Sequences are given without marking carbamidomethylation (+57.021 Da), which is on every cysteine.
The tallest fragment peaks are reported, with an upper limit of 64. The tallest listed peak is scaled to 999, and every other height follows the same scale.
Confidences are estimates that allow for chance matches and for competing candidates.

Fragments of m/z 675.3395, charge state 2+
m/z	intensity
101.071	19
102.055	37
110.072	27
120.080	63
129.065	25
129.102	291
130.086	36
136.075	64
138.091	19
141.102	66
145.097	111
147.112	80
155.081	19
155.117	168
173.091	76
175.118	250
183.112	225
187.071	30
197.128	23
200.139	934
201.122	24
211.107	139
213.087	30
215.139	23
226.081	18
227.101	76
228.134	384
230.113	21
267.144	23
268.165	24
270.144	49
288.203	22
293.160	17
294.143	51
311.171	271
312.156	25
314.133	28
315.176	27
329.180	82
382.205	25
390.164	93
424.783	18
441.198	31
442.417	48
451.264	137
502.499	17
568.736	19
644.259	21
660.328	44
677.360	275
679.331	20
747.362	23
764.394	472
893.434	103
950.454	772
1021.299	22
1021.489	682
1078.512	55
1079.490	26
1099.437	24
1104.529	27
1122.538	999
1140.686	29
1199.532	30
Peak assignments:
175.118 y1 +R
288.203 y2 +L
451.264 y3 +Y
677.360 y5 +PE
764.394 y6 +S
893.434 y7 +E
950.454 y8 +G
1021.489 y9 +A
1122.538 y10 +T
228.134 b2 +NL
329.180 b3 +T
660.328 y5-NH3
747.362 y6-NH3
1104.529 y10-H2O
211.107 b2-NH3
311.171 b3-H2O
312.156 b3-NH3
382.205 b4-H2O
200.139 a2
101.071 int. AG-CO
129.065 int. AG
145.097 int. TA-CO
155.081 int. TA-H2O
173.091 int. TA
187.071 int. GE
197.128 int. LT-H2O
215.139 int. LT
227.101 int. PE
230.113 int. TAG
314.133 int. ESP
390.164 int. PEY
102.055 imm(E)
136.075 imm(Y)
ID: NLTAGESPEYLR
Confidence: very strong, 99%
Elemental formula: C58H92N16O21 | Share of listed intensity explained: 80% | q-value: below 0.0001 | From protein: AFP-like domain-containing protein (HMPREF9195_00789, A0AA87TF72) | Neutral mass: 1348.664 Da | Residues the ladder does not order: N1-L2, P8-E9

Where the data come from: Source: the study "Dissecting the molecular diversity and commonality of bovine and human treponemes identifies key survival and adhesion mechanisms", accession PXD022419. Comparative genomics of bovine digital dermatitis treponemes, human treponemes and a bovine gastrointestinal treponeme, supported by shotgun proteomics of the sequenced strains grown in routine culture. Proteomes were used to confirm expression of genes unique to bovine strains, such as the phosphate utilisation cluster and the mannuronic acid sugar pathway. Recorded for this sample: material: cell pellet. Protease used: trypsin. Spectrometer: Q Exactive.